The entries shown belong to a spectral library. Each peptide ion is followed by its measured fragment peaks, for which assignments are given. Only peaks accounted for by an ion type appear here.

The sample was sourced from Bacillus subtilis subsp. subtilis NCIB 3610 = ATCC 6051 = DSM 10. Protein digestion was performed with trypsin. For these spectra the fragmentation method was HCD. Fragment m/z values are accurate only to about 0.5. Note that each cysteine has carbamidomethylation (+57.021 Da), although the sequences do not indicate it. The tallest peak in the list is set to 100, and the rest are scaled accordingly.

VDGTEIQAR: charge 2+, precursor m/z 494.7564
215.11 36 b_2
246.11 17 y_2
272.20 12 b_3
373.09 11 b_4
374.14 22 y_3
486.06 41 parent-H2O(2+)
487.23 56 y_4
616.30 50 y_5
617.20 17 y_5 isotope
717.35 12 y_6
774.24 100 y_7
775.26 32 y_7 isotope
871.37 17 y_8-H2O
889.33 84 y_8
890.34 25 y_8 isotope
Certainty: 99%

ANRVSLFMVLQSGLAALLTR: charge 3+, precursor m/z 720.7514
389.20 16 y_3
460.48 47 b_8(2+)
502.24 34 y_4
509.96 29 b_9(2+)
515.40 16 y_10(2+)
573.28 52 y_5
641.19 16 b_6
644.30 60 y_6
645.19 17 y_6 isotope
757.47 20 y_7
788.41 37 b_7
814.47 100 y_8
877.33 17 b_17-H2O(2+)
901.46 76 y_9
902.50 42 y_9 isotope
919.42 80 b_8
920.44 31 b_8 isotope
990.46 14 a_9
1018.49 75 b_9
1019.36 28 b_9 isotope
1029.53 62 y_10
1030.60 26 y_10 isotope
1131.56 38 b_10
1132.64 16 b_10 isotope
Certainty: 99%

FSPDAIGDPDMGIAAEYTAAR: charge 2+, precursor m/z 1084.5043
207.17 25 a_2
235.16 36 b_2
300.16 62 y_3-NH3
317.28 33 y_3
401.20 33 y_4-NH3
418.31 31 y_4
490.25 36 a_5
500.14 41 b_5-H2O
518.17 100 b_5
519.12 29 b_5 isotope
581.17 80 y_5
582.34 30 y_5 isotope
631.15 41 b_6
710.28 32 y_6
781.32 59 y_7
782.38 32 y_7 isotope
852.33 93 y_8
853.34 58 y_8 isotope
1022.46 85 y_10
1153.50 80 y_11
Certainty: 99%